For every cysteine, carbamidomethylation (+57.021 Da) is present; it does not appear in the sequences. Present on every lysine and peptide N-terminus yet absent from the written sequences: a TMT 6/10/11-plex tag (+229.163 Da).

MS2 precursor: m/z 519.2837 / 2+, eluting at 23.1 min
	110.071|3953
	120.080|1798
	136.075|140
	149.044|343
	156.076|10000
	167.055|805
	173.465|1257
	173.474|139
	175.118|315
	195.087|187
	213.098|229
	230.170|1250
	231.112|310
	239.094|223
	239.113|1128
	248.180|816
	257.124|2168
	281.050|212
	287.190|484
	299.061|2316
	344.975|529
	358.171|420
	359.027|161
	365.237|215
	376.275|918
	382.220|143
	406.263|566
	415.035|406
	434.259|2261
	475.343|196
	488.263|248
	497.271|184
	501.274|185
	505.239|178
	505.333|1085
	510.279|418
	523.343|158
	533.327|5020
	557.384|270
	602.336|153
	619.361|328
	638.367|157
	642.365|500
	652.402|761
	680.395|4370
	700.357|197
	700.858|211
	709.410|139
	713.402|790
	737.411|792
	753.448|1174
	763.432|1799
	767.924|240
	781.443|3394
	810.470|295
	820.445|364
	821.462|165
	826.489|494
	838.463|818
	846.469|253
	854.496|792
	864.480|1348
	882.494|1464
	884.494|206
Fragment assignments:
y1	156.076
b3	533.327
b4	680.395
H immonium	110.071
b5	781.443
b2	434.259
y2	257.124
b5-H2O	763.432
F immonium	120.080
b6	882.494
b6-H2O	864.480
tag ion	230.170
a5	753.448
y2-H2O	239.113
a3	505.333
a6	854.496
a4	652.402
a2	406.263
b1	287.190
y3	358.171
precursor-H2O²⁺	510.279
y4	505.239
Possible peptides: {"GFVFTTH": "almost certain, 99%"}
Mods: only the fixed ones; Formula: C47[13C]4H73N10[15N]O12; Calculated monoisotopic mass: 1036.5545 Da; Share of listed intensity explained: 73%; Backbone bonds with an ion: 6 of 6; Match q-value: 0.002; From protein: 5-methyltetrahydropteroyltriglutamate--homocysteine S-methyltransferase (CTHT_0023250, G0S4R4); Protein's organism: Chaetomium thermophilum; Peptide ends: one end was not made by the enzyme; Order not fixed by the main ion series: none

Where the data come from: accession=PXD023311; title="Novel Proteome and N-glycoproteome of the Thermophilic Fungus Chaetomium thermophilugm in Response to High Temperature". Species: Thermochaetoides thermophila. Sample details: strain: CGMCC 3.17990; material: mycelium; medium: CCM medium; time: 3 days growth; temperature: 30, 50 and 55 °C mixed in one TMT set; fraction: 18. Enzymatic digestion was performed using trypsin. For these measurements the instrument was Q Exactive Plus and fragmentation was done by HCD.